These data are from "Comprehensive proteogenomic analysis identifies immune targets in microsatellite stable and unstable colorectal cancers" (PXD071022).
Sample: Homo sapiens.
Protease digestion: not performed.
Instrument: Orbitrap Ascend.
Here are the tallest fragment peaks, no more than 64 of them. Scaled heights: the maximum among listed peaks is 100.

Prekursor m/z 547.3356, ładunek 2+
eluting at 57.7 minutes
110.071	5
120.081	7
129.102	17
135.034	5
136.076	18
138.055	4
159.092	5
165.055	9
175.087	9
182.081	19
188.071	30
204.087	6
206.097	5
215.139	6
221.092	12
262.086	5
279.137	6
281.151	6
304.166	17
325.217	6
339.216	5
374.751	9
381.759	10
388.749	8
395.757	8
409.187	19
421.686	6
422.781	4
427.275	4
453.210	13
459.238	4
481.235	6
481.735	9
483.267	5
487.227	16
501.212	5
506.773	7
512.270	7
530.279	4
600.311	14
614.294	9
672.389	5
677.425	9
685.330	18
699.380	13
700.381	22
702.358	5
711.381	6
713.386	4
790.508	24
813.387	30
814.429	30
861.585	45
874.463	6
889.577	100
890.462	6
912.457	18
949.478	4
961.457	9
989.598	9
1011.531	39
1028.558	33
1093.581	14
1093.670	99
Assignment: AARKHILVW (0.90)
Calculated monoisotopic mass: 1092.6556 Da | Precursor mass error: +0.9 ppm | Matched intensity: 35% | Cleavages seen: 4 of 8 | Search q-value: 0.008 | Organism: Homo sapiens | Neutral mass: 1092.657 Da | Order not fixed by the main ion series: A1-K4, H5-I6
What each peak is:
110.071	5 [imm(H)]
120.081	7 [unassigned]
129.102	17 [unassigned]
135.034	5 [unassigned]
136.076	18 [unassigned]
138.055	4 [unassigned]
159.092	5 [imm(W)]
165.055	9 [unassigned]
175.087	9 [unassigned]
182.081	19 [unassigned]
188.071	30 [unassigned]
204.087	6 [unassigned]
206.097	5 [unassigned]
215.139	6 [unassigned]
221.092	12 [unassigned]
262.086	5 [unassigned]
279.137	6 [unassigned]
281.151	6 [unassigned]
304.166	17 [y2]
325.217	6 [unassigned]
339.216	5 [b6^2]
374.751	9 [unassigned]
381.759	10 [unassigned]
388.749	8 [unassigned]
395.757	8 [b7^2]
409.187	19 [unassigned]
421.686	6 [unassigned]
422.781	4 [unassigned]
427.275	4 [b4]
453.210	13 [unassigned]
459.238	4 [unassigned]
481.235	6 [unassigned]
481.735	9 [unassigned]
483.267	5 [unassigned]
487.227	16 [unassigned]
501.212	5 [unassigned]
506.773	7 [unassigned]
512.270	7 [unassigned]
530.279	4 [unassigned]
600.311	14 [unassigned]
614.294	9 [unassigned]
672.389	5 [unassigned]
677.425	9 [b6]
685.330	18 [unassigned]
699.380	13 [unassigned]
700.381	22 [unassigned]
702.358	5 [unassigned]
711.381	6 [unassigned]
713.386	4 [unassigned]
790.508	24 [b7]
813.387	30 [unassigned]
814.429	30 [unassigned]
861.585	45 [a8]
874.463	6 [unassigned]
889.577	100 [b8]
890.462	6 [unassigned]
912.457	18 [unassigned]
949.478	4 [unassigned]
961.457	9 [unassigned]
989.598	9 [unassigned]
1011.531	39 [unassigned]
1028.558	33 [unassigned]
1093.581	14 [unassigned]
1093.670	99 [precursor]